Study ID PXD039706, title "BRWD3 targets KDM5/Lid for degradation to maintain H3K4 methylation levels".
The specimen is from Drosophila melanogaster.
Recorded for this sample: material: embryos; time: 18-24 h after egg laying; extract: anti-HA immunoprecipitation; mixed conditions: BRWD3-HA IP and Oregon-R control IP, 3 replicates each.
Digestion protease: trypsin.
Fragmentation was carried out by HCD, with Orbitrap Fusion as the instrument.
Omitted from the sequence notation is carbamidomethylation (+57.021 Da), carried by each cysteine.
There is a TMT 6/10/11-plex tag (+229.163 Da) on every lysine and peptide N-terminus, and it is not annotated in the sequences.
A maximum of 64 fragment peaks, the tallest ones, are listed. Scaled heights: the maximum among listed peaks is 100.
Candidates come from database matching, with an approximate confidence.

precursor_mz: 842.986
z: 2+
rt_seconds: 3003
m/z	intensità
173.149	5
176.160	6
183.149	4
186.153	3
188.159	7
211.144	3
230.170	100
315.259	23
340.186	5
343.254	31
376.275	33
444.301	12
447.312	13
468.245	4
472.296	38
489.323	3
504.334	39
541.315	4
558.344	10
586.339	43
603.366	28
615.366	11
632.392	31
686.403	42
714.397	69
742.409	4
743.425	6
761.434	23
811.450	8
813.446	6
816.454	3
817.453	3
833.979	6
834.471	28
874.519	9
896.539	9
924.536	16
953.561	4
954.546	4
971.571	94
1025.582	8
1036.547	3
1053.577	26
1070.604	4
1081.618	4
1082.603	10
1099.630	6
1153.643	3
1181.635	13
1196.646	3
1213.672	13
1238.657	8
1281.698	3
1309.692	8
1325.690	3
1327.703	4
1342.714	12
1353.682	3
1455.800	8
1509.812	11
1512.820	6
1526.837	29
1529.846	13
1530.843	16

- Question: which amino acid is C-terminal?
  K (lysine).

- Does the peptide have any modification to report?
  Negative.

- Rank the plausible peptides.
  - LENQPLEQGAK, confident

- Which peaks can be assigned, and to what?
  m/z 183.149: int PL-CO
m/z 211.144: int PL
m/z 230.170: whole tag
m/z 315.259: a1
m/z 340.186: int PLE
m/z 343.254: b1
m/z 376.275: y1
m/z 444.301: a2
m/z 447.312: y2
m/z 468.245: int QPLE
m/z 472.296: b2
m/z 504.334: y3
m/z 541.315: y8-H2O^2+
m/z 558.344: a3
m/z 586.339: b3
m/z 615.366: y4-NH3
m/z 632.392: y4
m/z 686.403: a4
m/z 714.397: b4
m/z 743.425: y5-H2O
m/z 761.434: y5
m/z 811.450: b5
m/z 833.979: precursor-H2O^2+
m/z 834.471: precursor-NH3^2+
m/z 874.519: y6
m/z 896.539: a6
m/z 924.536: b6
m/z 953.561: y7-H2O
m/z 954.546: y7-NH3
m/z 971.571: y7
m/z 1025.582: a7
m/z 1036.547: b7-NH3
m/z 1053.577: b7
m/z 1081.618: y8-H2O
m/z 1082.603: y8-NH3
m/z 1099.630: y8
m/z 1153.643: a8
m/z 1181.635: b8
m/z 1196.646: y9-NH3
m/z 1213.672: y9
m/z 1238.657: b9
m/z 1281.698: a10
m/z 1309.692: b10
m/z 1325.690: y10-NH3
m/z 1342.714: y10

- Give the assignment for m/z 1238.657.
  The peak at m/z 1238.657 is assigned to b9, which represents the first 9 residues (LENQPLEQG), charge 1+.

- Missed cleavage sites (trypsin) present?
  There are none.

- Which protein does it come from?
  Vitellogenin-3 (Yp3, P06607), residues 53 to 63 (shared; other genes: 1).